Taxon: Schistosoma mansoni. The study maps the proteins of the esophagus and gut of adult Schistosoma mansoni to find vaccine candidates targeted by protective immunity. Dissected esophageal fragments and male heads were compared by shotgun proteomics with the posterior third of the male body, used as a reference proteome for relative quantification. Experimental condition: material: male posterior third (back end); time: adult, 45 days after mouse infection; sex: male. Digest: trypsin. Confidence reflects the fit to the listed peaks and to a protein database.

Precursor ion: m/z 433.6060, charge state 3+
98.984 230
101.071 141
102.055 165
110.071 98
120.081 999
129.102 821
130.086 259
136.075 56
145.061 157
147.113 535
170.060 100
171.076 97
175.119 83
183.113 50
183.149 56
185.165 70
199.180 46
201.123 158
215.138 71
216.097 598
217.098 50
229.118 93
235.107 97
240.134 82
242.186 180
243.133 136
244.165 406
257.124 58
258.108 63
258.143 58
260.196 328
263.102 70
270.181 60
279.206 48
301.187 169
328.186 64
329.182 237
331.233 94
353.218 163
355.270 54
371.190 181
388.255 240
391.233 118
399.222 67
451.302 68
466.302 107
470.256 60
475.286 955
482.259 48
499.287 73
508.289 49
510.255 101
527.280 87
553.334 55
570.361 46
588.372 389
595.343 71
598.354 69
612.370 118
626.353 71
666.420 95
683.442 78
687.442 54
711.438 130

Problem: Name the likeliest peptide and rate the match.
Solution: IKLEQVISGALK 99%

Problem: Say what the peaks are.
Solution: y5 at 475.286, y1-18 at 129.102, internal-SGA at 216.097, y1 at 147.113, y6 at 588.372, y2 at 260.196, y1-17 at 130.086, y4 at 388.255, internal-ISGA at 329.182, internal-LEQ at 371.190, b2 at 242.186, immonium E at 102.055, immonium Q at 101.071, b6 at 711.438, b5 at 612.370, b4-18 at 466.302, y3 at 331.233, internal-ISG-18 at 240.134, a6 at 683.442, internal-KLEQ at 499.287, b5-17 at 595.343, internal-ISG at 258.143, b3 at 355.270, y7 at 687.442, y6-18 at 570.361